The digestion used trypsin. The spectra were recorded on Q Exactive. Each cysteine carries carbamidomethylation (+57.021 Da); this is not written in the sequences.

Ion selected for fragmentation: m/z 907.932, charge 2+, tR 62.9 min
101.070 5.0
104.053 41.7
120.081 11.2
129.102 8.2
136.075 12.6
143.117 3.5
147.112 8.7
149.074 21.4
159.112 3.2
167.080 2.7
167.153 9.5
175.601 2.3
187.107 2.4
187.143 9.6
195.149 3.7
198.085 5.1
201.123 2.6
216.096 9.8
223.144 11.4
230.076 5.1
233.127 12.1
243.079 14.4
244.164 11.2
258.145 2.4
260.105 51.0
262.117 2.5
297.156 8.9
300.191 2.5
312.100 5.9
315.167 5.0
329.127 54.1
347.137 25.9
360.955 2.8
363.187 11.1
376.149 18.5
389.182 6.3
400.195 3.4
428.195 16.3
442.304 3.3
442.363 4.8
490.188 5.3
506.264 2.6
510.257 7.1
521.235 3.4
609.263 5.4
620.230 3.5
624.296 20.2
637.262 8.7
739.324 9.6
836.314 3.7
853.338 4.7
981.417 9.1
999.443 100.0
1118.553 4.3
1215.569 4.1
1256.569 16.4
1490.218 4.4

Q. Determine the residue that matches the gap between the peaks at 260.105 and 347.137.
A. The observed gap, 87.032, agrees with the residue mass of serine (S), 87.032.

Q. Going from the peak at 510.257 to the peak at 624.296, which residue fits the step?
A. The observed gap, 114.039, agrees with the residue mass of asparagine (N), 114.043.

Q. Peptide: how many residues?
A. 16 residues in total.

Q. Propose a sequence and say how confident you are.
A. {"MQSVISGIPYDNFTDK": "very strong, 99%"}

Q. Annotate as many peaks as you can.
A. immonium Q = 101.070; immonium M = 104.053; immonium F = 120.081; y(1)-H2O = 129.102; immonium Y = 136.075; y(1) = 147.112; internal SV-CO = 159.112; internal SV = 187.107; internal QS-H2O = 198.085; internal IS = 201.123; internal QS = 216.096; internal DN = 230.076; b(2)-NH3 = 243.079; internal ISG = 258.145; b(2) = 260.105; internal NF = 262.117; internal QSV-H2O = 297.156; internal SVI = 300.191; internal QSV = 315.167; b(3)-H2O = 329.127; b(3) = 347.137; y(3) = 363.187; internal PYD = 376.149; b(4)-H2O = 428.195; internal PYDN = 490.188; y(4) = 510.257; y(5) = 624.296; internal PYDNF = 637.262; y(6) = 739.324; y(8)-H2O = 981.417; y(8) = 999.443; y(11) = 1256.569

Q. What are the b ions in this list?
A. b2 and b3.